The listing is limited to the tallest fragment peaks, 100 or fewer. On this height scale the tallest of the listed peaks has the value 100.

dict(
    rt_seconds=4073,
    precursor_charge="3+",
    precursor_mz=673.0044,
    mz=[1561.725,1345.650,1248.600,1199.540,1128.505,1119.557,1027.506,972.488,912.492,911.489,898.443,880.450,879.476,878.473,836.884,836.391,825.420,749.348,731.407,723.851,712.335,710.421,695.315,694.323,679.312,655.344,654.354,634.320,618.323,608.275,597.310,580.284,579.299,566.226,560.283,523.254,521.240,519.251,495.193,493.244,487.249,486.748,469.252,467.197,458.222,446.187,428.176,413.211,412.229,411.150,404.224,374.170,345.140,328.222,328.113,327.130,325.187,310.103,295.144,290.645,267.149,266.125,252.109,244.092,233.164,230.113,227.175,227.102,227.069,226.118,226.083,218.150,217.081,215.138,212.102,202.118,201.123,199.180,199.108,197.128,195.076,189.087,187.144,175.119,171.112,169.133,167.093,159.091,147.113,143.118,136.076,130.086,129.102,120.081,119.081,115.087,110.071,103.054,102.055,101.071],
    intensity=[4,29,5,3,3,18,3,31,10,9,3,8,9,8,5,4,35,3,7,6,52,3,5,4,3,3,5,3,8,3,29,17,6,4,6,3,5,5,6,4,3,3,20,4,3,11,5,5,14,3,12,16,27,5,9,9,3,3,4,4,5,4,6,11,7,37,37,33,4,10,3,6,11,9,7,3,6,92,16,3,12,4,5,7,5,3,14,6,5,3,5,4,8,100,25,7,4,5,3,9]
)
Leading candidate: ILTQDTPEFFIDQGH(+57.02)AK [0.90]
Calculated mass: 2015.9953 Da
Matched intensity: 77%
Backbone bonds with an ion: 15 of 16
Source protein: BPI fold-containing family B member 1 (BPIFB1, Q8TDL5)
Measured neutral mass: 2015.991 Da
Order not shown by the fragments: none
Peak identities: 147.113 [y1]; 218.150 [y2]; 412.229 [y3]; 469.252 [y4]; 597.310 [y5]; 712.335 [y6]; 825.420 [y7]; 413.211 [y7(2+)]; 972.488 [y8]; 486.748 [y8(2+)]; 1119.557 [y9]; 560.283 [y9(2+)]; 1248.600 [y10]; 1345.650 [y11]; 723.851 [y12(2+)]; 1561.725 [y13]; 227.175 [b2]; 328.222 [b3]; 898.443 [b8]; 129.102 [y1-H2O]; 130.086 [y1-NH3]; 201.123 [y2-NH3]; 580.284 [y5-NH3]; 290.645 [y5-NH3(2+)]; 694.323 [y6-H2O]; 695.315 [y6-NH3]; 836.391 [y14-H2O(2+)]; 836.884 [y14-NH3(2+)]; 1027.506 [b9-H2O]; 199.180 [a2]; 171.112 [int TP-CO]; 187.144 [int LT-CO]; 189.087 [int DT-CO]; 197.128 [int LT-H2O]; 199.108 [int TP]; 202.118 [int TQ-CO]; 212.102 [int TQ-H2O]; 215.138 [int LT]; 217.081 [int DT]; 227.102 [int PE]; 230.113 [int TQ]; 244.092 [int QD]; 252.109 [int GH(+57.02)]; 266.125 [int H(+57.02)A]; 267.149 [int FF-CO]; 295.144 [int FF]; 327.130 [int TQD-H2O]; 345.140 [int TQD]; 374.170 [int PEF]; 446.187 [int TQDT]; 458.222 [int LTQD]; 495.193 [int DQGH(+57.02)]; 521.240 [int PEFF]; 523.254 [int FFID]; 634.320 [int PEFFI]; 749.348 [int PEFFID]; 101.071 [immonium Q]; 102.055 [immonium E]; 110.071 [immonium H]; 120.081 [immonium F]; 487.249 [y8(2+)+i]

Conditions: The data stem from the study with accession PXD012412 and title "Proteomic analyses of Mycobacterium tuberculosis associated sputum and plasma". The study's record names Mycobacterium tuberculosis and Homo sapiens. Sample details: extract: FASP tryptic digest. Proteolysis: trypsin. MS2 spectra: HCD, acquired on Q Exactive.